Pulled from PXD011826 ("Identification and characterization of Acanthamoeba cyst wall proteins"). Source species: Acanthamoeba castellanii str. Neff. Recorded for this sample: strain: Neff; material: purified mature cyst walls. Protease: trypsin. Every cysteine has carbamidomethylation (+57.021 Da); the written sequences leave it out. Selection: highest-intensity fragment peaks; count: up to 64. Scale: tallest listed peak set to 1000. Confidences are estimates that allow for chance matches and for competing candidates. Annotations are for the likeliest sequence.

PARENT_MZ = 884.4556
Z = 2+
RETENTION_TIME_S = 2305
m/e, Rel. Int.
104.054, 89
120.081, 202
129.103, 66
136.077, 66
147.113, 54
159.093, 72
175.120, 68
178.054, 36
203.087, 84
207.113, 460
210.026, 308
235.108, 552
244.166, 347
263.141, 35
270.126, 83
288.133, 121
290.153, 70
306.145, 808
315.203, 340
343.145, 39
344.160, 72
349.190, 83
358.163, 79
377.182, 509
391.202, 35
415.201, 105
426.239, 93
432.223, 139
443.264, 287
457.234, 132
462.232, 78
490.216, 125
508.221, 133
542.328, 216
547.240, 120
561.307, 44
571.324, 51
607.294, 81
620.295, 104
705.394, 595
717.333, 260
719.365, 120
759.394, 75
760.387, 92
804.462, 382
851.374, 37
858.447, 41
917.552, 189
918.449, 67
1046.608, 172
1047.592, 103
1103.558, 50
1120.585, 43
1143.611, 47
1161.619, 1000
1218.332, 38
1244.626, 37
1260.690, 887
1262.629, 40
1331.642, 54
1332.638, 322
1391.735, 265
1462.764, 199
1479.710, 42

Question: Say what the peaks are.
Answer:
| m/z | ion |
|---|---|
| 147.113 | y1 +K |
| 244.166 | y2 +P |
| 315.203 | y3 +A |
| 443.264 | y4 +Q |
| 542.328 | y5 +V |
| 705.394 | y6 +Y |
| 804.462 | y7 +V |
| 917.552 | y8 +L |
| 1161.619 | y10 +DE |
| 1260.690 | y11 +V |
| 1391.735 | y12 +M |
| 1462.764 | y13 +A |
| 235.108 | b2 +SF |
| 306.145 | b3 +A |
| 377.182 | b4 +A |
| 508.221 | b5 +M |
| 607.294 | b6 +V |
| 851.374 | b8 +DE |
| 129.103 | y1-H2O |
| 426.239 | y4-NH3 |
| 1143.611 | y10-H2O |
| 288.133 | b3-H2O |
| 490.216 | b5-H2O |
| 207.113 | a2 |
| 349.190 | a4 |
| 203.087 | int. AM |
| 263.141 | int. VY |
| 290.153 | int. FAA |
| 358.163 | int. DEL |
| 457.234 | int. VDEL |
| 104.054 | imm. M |
| 120.081 | imm. F |
| 136.077 | imm. Y |

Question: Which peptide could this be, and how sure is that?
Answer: SFAAMVDELVYVQAPK (confidence 0.99)